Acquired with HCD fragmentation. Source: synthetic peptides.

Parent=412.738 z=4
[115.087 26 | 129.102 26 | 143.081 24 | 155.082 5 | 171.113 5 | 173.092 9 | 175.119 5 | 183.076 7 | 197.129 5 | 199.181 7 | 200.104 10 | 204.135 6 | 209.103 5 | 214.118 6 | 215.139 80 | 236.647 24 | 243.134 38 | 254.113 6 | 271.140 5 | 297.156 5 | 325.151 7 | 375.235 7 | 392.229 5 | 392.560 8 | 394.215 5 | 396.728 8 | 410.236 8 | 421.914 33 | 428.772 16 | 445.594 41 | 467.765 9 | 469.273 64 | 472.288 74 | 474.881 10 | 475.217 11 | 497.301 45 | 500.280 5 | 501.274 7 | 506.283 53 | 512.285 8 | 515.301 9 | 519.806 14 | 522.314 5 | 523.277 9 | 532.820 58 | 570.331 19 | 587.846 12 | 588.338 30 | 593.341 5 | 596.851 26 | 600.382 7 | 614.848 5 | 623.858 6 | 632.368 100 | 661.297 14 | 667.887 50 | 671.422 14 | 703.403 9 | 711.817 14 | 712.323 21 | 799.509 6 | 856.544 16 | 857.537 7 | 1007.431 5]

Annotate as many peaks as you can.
{"175.119": "y1 +R", "375.235": "y3 +LS", "472.288": "y4 +P", "236.647": "y4++", "600.382": "y5 +K", "671.422": "y6 +A", "799.509": "y7 +K", "856.544": "y8 +G", "428.772": "y8++", "497.301": "y9++ +H", "532.820": "y10++ +A", "596.851": "y11++ +Q", "632.368": "y12++ +A", "421.914": "y12+++", "667.887": "y13++ +A", "445.594": "y13+++", "703.403": "y14++ +A", "469.273": "y14+++", "512.285": "y15+++ +E", "243.134": "b2 +LE", "587.846": "y11-H2O++", "588.338": "y11-NH3++", "623.858": "y12-NH3++", "215.139": "a2", "115.087": "internal-AA-CO", "143.081": "internal-AA", "200.104": "internal-AQ", "209.103": "internal-AH", "214.118": "internal-AAA", "271.140": "internal-AAQ"}

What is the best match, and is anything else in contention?
LEAAAQAHGKAKPLSR, probability 99%

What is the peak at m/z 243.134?
Identity of m/z 243.134: b2 - the first 2 residues (LE), charge 1+.

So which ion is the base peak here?
m/z 632.368 corresponds to y12++, i.e. the last 12 residues (AQAHGKAKPLSR), charge 2+.

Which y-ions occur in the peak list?
y1, y3, y4, y5, y6, y7, y8, y9, y10, y11, y12, y13, y14 and y15.